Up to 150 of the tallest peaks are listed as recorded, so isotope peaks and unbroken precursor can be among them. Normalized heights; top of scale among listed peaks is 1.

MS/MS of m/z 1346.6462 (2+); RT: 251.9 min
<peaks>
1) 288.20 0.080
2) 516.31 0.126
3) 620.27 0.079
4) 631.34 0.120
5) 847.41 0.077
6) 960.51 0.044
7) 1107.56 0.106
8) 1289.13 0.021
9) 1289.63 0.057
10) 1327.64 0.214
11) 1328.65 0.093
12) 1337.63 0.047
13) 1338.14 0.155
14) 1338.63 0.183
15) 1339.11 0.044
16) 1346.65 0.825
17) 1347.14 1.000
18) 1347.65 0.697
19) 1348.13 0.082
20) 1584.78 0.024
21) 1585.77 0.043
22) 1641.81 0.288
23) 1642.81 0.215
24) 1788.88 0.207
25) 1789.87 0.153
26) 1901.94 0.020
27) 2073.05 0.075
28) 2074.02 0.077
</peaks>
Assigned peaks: 288.20 -> y2, 516.31 -> y4, 631.34 -> y5, 847.41 -> y7, 960.51 -> y8, 1107.56 -> y9, 1327.64 -> y11, 1584.78 -> y14, 1641.81 -> y15, 1788.88 -> y16, 1901.94 -> y17, 2073.05 -> y19, 1289.13 -> y23^2, 620.27 -> b5, 1337.63 -> precursor-H2O^2, 1338.14 -> precursor-NH3^2, 1346.65 -> precursor^2, 1289.63 -> y23^2 isotope, 1328.65 -> y11 isotope, 1338.63 -> precursor-NH3^2 isotope, 1347.14 -> precursor^2 isotope, 1347.65 -> precursor^2 2nd isotope, 1642.81 -> y15 isotope
Candidates:
  DFKNDGNLFGGSIGYFLTDDVELR (confidence 99%)
Theoretical neutral mass: 2691.2817 Da
Bond coverage: 13 of 23
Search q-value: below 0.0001

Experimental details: Sample organism: Pseudomonas putida KT2440. Recorded for this sample: strain: PaW85 (KT2440 isogenic); material: whole cells; genotype: rluA deletion; medium: M9 glucose + casamino acids; time: mid-log phase. Proteins were cut into peptides with trypsin. Acquisition instrument: LTQ Orbitrap XL.